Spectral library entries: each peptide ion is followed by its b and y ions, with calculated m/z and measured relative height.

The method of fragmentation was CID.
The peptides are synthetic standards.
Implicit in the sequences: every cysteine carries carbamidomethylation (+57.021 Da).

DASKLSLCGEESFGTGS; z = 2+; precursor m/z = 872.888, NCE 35
321.140 32 y4
402.198 48 b4
438.218 32 b8++
468.209 97 y5
515.282 97 b5
555.241 129 y6
595.772 32 b11++
602.314 129 b6
639.288 64 b12++
684.284 145 y7
712.822 113 b13++
715.398 322 b7
736.340 64 y14++
741.332 129 b14++
779.856 210 y15++
791.856 290 b15++
813.326 113 y8
815.375 483 y16++
820.367 999 b16++
875.429 32 b8
932.451 81 b9
1030.378 370 y10
1061.493 193 b10
1143.462 193 y11
1190.536 177 b11
1230.494 129 y12
1277.568 129 b12
1343.578 48 y13
1424.636 177 b13
1481.658 48 b14

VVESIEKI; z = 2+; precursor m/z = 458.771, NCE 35
132.102 20 y1
199.144 330 b2
260.197 70 y2
328.187 80 b3
359.703 20 y6++
389.239 100 y3
393.224 110 b7++
409.237 20 y7++
415.219 30 b4
502.324 50 y4
528.303 40 b5
589.356 230 y5
657.345 120 b6
718.398 999 y6
785.440 230 b7
817.467 60 y7

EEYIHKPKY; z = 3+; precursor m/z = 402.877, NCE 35
182.081 140 y1
204.118 20 y3++
259.092 60 b2
336.653 460 b5++
393.237 310 y6++
407.229 70 y3
474.769 999 y7++
513.274 500 b8++
535.240 10 b4
539.290 30 y8++